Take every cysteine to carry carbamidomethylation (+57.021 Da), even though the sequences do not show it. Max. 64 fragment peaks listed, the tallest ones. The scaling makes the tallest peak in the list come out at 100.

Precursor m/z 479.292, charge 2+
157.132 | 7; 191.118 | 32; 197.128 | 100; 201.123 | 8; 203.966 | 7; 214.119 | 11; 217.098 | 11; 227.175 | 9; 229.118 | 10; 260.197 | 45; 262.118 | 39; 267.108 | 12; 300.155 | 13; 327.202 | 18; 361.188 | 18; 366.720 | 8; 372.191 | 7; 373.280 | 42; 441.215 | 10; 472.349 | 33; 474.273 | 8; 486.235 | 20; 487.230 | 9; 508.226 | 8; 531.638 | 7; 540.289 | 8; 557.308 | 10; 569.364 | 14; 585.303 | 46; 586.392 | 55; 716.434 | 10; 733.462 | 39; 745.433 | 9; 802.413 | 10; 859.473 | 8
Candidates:
1. (pyro)-QIFNVLIK, 0.99
PTMs: cyclisation to pyroglutamate on the N-terminus
Molecular formula: C47H76N10O11
Bonds covered: 5 of 7
Protein match: Ancillary SecYEG translocon subunit/Cell division coordinator CpoB TPR domain-containing protein (aq_1247, O67290)
Protein's organism: Aquifex aeolicus
Precursor neutral mass: 956.569 Da
Residues the ladder does not order: Q1-I2, I7-K8
Peak annotations:
* 197.128 = a2
* 586.392 = y5
* 585.303 = b5
* 260.197 = y2
* 373.280 = y3
* 262.118 = internal FN
* 733.462 = y6
* 472.349 = y4
* 486.235 = b4
* 327.202 = internal NVL
* 361.188 = internal FNV
* 569.364 = y5-NH3
* 214.119 = internal NV
* 557.308 = a5
* 716.434 = y6-NH3
* 227.175 = internal LI
* 474.273 = internal IFNV
* 372.191 = b3

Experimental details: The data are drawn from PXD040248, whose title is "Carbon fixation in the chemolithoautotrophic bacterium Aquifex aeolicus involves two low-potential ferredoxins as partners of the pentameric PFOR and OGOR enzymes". The sample was prepared from Aquifex aeolicus. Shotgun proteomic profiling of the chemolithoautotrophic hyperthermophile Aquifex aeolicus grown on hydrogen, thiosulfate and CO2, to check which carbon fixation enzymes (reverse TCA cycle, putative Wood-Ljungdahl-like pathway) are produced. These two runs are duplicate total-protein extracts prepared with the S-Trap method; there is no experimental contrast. Digestion protease: trypsin. The instrument was Q Exactive, and the fragmentation method was HCD.